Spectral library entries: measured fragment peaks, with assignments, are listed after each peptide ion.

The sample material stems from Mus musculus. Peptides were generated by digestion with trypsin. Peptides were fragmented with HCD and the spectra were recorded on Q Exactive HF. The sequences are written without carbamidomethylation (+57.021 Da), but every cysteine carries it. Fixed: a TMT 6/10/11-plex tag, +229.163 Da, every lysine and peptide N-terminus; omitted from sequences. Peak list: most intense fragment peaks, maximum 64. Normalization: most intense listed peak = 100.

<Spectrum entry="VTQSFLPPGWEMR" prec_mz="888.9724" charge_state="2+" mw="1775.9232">
<MZ>120.081 158.092 159.092 175.119 176.160 186.153 188.160 229.186 230.114 230.170 230.177 248.181 252.134 289.133 299.134 301.243 301.421 301.432 306.159 313.165 329.238 341.161 348.192 410.219 412.276 430.287 438.213 446.205 470.203 530.350 539.261 558.345 567.256 601.243 617.382 627.368 645.377 678.302 698.296 709.883 715.323 716.306 725.181 764.451 774.433 775.354 792.446 812.376 830.387 838.361 854.396 855.382 872.408 877.536 905.530 985.489 1132.559 1219.592 1317.405 1347.653 1448.693 1547.762 1618.807 1619.805</MZ>
<i>13 3 13 32 3 3 12 3 6 100 14 11 6 4 2 31 10 8 32 2 27 5 2 8 2 9 9 2 7 3 3 18 14 2 3 11 33 3 6 2 9 6 5 18 5 6 28 15 3 2 6 28 30 3 11 6 4 7 2 2 10 2 5 12</i>
<label>"F immonium" "y1-NH3" "W immonium" "y1" "" "" "" "" "internal-TQ" "tag ion" "" "" "internal-PPG" "y2-NH3" "" "a1" "" "" "y2" "" "b1" "internal-PGW" "internal-SFL" "" "b2-H2O" "b2" "internal-PPGW" "" "internal-PGWE" "a3" "" "b3" "internal-PPGWE" "internal-PGWEM" "a4" "b4-H2O" "b4" "y5" "internal-PPGWEM" "" "" "" "" "a5" "b5-H2O" "y6" "b5" "" "" "" "y7-H2O" "y7-NH3" "y7" "a6" "b6" "y8" "y9" "y10" "" "y11" "y12" "" "" ""</label>
</Spectrum>
Match confidence: 99%

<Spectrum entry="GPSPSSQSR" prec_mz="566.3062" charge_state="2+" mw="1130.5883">
<MZ>157.097 157.108 158.092 172.108 173.150 175.119 175.156 176.160 185.092 186.153 188.160 198.087 213.387 213.393 215.114 216.098 230.170 230.176 245.124 247.196 248.181 259.196 262.151 286.151 287.191 301.429 330.233 350.194 358.228 400.194 410.768 417.220 426.172 429.302 443.281 457.296 471.276 514.319 561.273 571.341 601.268 618.296 627.368 628.361 644.299 655.360 661.327 675.316 714.397 724.382 742.392 772.414 774.385 829.436 845.410 885.415 900.471 902.436 956.447 959.457 973.476 974.475 976.485 977.485</MZ>
<i>6 5 39 8 10 54 5 7 7 10 16 6 10 11 13 6 100 8 7 12 34 9 5 5 11 7 28 5 52 6 15 4 7 6 9 12 28 7 4 6 4 7 6 10 7 10 9 23 7 4 7 5 24 18 10 5 5 15 10 7 32 40 27 43</i>
<label>"" "y1-H2O" "y1-NH3" "" "" "y1" "" "" "" "" "" "" "" "" "" "" "tag ion" "" "y2-NH3" "" "" "a1" "y2" "" "b1" "" "" "" "" "" "" "" "" "" "a3" "" "b3" "" "" "" "" "" "a5" "" "y6-NH3" "b5" "y6" "" "a6" "b6-H2O" "b6" "" "" "" "y8" "" "" "" "" "" "" "" "" ""</label>
</Spectrum>
Match confidence: 90%

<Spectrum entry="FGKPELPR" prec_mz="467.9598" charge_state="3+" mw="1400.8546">
<MZ>120.081 140.082 156.123 158.092 173.150 175.119 186.153 188.160 199.108 212.139 213.357 227.103 230.150 230.170 230.176 248.181 255.145 272.172 301.424 340.187 349.244 368.229 377.238 382.265 385.255 396.262 415.286 434.260 451.286 495.313 509.310 513.318 514.299 551.855 562.354 565.853 566.352 586.853 594.324 611.351 622.372 622.872 623.876 633.394 634.390 636.401 641.382 754.466 788.449 832.490 833.492 859.488 860.488 862.497 870.511 947.585 1015.570 1068.584 1070.581 1075.602 1085.610 1087.608 1091.629 1093.625</MZ>
<i>18 20 5 21 6 56 8 12 9 17 26 25 6 100 11 5 67 31 9 11 12 9 12 15 45 25 12 10 17 26 58 5 6 10 8 4 5 8 6 32 9 14 15 9 12 10 5 5 4 5 5 7 7 7 5 6 6 5 4 5 18 23 21 16</i>
<label>"F immonium" "" "" "y1-NH3" "" "y1" "" "" "internal-PE-CO" "" "" "internal-PE" "" "tag ion" "" "" "y2-NH3" "y2" "" "internal-PEL" "a1" "y3-NH3" "b1" "" "y3" "b3++" "internal-GK" "b2" "" "" "b5++" "y7++" "y4" "" "" "b6++" "b6++ M+1" "" "y5-NH3" "y5" "" "" "" "" "" "" "internal-GKPE" "" "" "" "" "" "" "" "" "" "" "" "" "" "" "" "" ""</label>
</Spectrum>
Match confidence: 99%